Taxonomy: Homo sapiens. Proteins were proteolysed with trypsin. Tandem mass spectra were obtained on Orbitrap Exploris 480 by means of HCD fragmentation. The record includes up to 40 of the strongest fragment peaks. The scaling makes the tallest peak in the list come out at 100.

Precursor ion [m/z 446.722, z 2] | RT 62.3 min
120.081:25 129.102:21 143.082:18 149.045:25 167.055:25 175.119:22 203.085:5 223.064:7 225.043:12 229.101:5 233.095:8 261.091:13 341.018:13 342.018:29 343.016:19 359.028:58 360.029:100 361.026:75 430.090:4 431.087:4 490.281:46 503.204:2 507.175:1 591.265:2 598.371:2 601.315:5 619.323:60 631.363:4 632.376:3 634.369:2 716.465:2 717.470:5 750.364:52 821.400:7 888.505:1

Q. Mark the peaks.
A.
- y1, 175.119
- y4, 490.281
- y5, 619.323
- y6, 750.364
- y7, 821.400
- b2, 143.082
- y5-H2O, 601.315

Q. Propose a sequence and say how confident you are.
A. AAMEMALR
Reliability: very strong, 99%

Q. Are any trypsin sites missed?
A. No missed cleavages.